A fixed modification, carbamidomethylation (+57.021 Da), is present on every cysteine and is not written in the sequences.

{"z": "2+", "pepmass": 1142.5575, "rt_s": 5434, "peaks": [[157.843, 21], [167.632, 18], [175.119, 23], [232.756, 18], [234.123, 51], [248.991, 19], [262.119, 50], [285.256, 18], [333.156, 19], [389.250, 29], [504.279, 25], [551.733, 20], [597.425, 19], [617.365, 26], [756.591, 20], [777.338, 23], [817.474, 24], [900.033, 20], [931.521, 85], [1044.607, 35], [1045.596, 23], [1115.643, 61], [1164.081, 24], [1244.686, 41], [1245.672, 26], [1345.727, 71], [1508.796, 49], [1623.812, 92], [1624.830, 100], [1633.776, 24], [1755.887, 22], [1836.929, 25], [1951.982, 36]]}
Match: NFADNVDYTEAINSLLDTIR
Estimated confidence: 99%
Modified residues: none
Precursor mass error: -0.6 ppm
Matched intensity: 73%
Backbone bonds with an ion: 15 of 19
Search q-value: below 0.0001
Protein: CYRIA/CYRIB Rac1 binding domain-containing protein (EHI_095810, C4M3D8)
Observed mass: 2283.100 Da
Fragment ions:
175.119 y1
234.123 a2
262.119 b2
333.156 b3
389.250 y3
504.279 y4
617.365 y5
817.474 y7
931.521 y8
1044.607 y9
1115.643 y10
1244.686 y11
1345.727 y12
1508.796 y13
1623.812 y14
1624.830 y14 M+1
1836.929 y16
1951.982 y17

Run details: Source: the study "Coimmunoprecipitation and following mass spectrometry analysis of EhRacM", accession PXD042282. The sample analysed here came from Entamoeba histolytica HM-1:IMSS. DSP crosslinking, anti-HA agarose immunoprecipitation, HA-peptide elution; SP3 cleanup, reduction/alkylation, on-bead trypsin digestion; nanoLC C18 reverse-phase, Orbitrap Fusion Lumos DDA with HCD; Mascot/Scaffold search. Experimental condition: strain: HM-1:IMSS; material: trophozoites; genotype: HA-EhRacM overexpression; treatment: DSP crosslinking; medium: BIS medium; extract: anti-HA co-immunoprecipitation eluate. The peptides result from digestion with trypsin. The peptides were measured on Orbitrap Fusion Lumos.